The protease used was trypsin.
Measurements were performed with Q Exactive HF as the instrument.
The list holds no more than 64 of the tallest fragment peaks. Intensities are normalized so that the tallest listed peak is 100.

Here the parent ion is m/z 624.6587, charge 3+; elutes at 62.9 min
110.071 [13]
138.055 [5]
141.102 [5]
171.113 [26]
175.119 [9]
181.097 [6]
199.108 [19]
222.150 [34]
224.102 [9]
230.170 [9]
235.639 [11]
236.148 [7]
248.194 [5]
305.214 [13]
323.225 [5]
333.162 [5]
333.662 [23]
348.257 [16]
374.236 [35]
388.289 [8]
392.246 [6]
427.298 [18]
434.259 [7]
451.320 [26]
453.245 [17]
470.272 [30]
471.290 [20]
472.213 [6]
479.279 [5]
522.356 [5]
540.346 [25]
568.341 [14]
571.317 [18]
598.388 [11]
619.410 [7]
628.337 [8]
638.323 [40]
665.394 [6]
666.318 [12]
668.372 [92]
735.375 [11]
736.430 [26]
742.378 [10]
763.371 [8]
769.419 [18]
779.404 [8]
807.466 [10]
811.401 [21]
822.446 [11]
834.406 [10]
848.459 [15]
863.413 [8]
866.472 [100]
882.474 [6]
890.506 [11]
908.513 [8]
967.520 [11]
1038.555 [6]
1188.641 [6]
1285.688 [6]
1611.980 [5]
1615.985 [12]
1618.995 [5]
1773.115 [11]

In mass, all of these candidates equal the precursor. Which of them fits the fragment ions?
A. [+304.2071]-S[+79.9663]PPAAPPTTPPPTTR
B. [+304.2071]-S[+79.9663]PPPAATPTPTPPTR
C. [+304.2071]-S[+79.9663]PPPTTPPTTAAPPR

The peptide is [+304.2071]-S[+79.9663]PPPAATPTPTPPTR (B). Number of matched b and y ions: 7 for A, 13 for B and 4 for C.

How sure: 99%
Fragment ions:
m/z 175.119: y1
m/z 470.272: y4
m/z 235.639: y4(2+)
m/z 571.317: y5
m/z 668.372: y6
m/z 769.419: y7
m/z 866.472: y8
m/z 967.520: y9
m/z 1038.555: y10
m/z 472.213: b1
m/z 666.318: b3
m/z 763.371: b4
m/z 834.406: b5
m/z 453.245: y4-NH3
m/z 848.459: y8-H2O
m/z 1188.641: y12-H2O
m/z 1285.688: y13-H2O
m/z 471.290: b2-H3PO4
m/z 568.341: b3-H3PO4
m/z 665.394: b4-H3PO4
m/z 736.430: b5-H3PO4
m/z 807.466: b6-H3PO4
m/z 908.513: b7-H3PO4
m/z 638.323: a3
m/z 735.375: a4
m/z 171.113: TP-CO internal
m/z 181.097: TP-H2O internal
m/z 199.108: TP internal
m/z 305.214: tag ion